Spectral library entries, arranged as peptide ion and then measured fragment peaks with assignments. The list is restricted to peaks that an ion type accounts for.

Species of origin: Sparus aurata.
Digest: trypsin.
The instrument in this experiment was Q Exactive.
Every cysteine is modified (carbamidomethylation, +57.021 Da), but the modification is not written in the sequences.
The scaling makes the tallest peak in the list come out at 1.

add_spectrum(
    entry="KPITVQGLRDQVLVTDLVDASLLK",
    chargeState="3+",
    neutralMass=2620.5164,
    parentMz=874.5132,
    mzs=[187.143,226.154,260.195,321.227,339.237,387.185,531.347,646.374,668.385,724.929,774.462,858.526,868.505,868.838,882.501,939.041,973.554,1046.090,1074.599,1116.120,1142.144,1173.669,1198.687,1247.213],
    intensities=[0.23,0.31,0.41,0.30,0.29,0.26,0.43,0.27,0.34,0.49,0.42,0.25,0.39,1.00,0.56,0.39,0.23,0.26,0.60,0.24,0.61,0.41,0.42,0.72],
    ion=["y3++","b2","y2","b3-H2O","b3","int. DASL","y5","y6","b12++","b13++","b14++","y8","precursor-H2O+++","precursor-NH3+++","b16++","b17++","y9","b19++","y10","b21-H2O++","y21++","y11","y22++","y23++"]
)
Posterior probability: 99%

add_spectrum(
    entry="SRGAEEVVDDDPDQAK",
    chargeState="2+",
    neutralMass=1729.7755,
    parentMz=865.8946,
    mzs=[129.102,130.086,147.112,201.122,213.086,218.149,227.112,244.139,328.196,329.180,341.144,346.207,412.180,461.234,501.238,540.274,541.264,558.286,587.250,630.280,673.311,693.292,701.354,729.347,788.337,800.419,828.419,857.384,903.356,943.443,1002.426,1058.469,1101.505,1155.496,1173.497,1385.571,1513.631,1514.623,1584.668],
    intensities=[0.12,0.10,0.13,0.03,0.05,0.13,0.03,0.06,0.05,0.13,0.12,0.15,0.07,0.04,0.06,0.03,0.02,0.82,0.03,0.09,0.06,0.04,0.03,0.11,0.06,0.06,0.11,0.05,0.03,0.19,0.03,0.19,0.04,0.03,1.00,0.10,0.04,0.05,0.05],
    ion=["y1-H2O","y1-NH3","y1","y2-NH3","int. DP","y2","b2-NH3","b2","y3-H2O","y3-NH3","int. PDQ","y3","int. PDQA","y4","b5","y5-H2O","y5-NH3","y5","b11++","b6","y6","b13++","a7","b7","y7","a8","b8","precursor-NH3++","y8","b9","y9","b10","y10","b11-H2O","b11","b13","b14","b14 13C","b15"]
)
Posterior probability: 99%

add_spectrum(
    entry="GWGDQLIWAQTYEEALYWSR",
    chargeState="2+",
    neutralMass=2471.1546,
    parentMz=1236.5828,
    mzs=[175.118,214.153,216.111,242.148,244.091,244.106,262.149,301.112,355.232,357.174,359.132,414.195,416.153,448.227,487.191,526.201,527.186,544.211,594.264,611.288,629.299,639.284,640.272,657.293,724.372,742.380,752.369,770.375,795.408,843.372,924.451,956.455,1053.493,1216.553,1317.600,1427.649,1428.637,1445.658,1499.676,1516.693,1684.767,1685.753,1702.772,1815.854,1928.945],
    intensities=[0.09,0.05,0.05,0.06,0.05,0.15,0.07,0.10,0.04,0.05,0.06,0.09,0.07,0.15,0.04,0.05,0.04,0.04,0.04,0.19,0.08,0.08,0.04,0.16,0.08,0.08,0.05,0.12,0.12,0.04,0.11,0.06,0.11,0.12,0.28,0.05,0.09,0.28,0.04,0.56,0.05,0.08,1.00,0.34,0.09],
    ion=["y1","int. QL-CO","a2","int. QL","int. DQ","b2","y2","int. GDQ","int. QLI","int. DQL","int. WGD","int. GDQL","b4","y3","int. WGDQ","b5-H2O","b5-NH3","b5","y4-NH3","y4","a6","b6-H2O","b6-NH3","b6","y5","a7","b7-H2O","b7","y6","y13-NH3++","y7","b8","y8","y9","y10","y11-H2O","y11-NH3","y11","y12-NH3","y12","y13-H2O","y13-NH3","y13","y14","y15"]
)
Posterior probability: 99%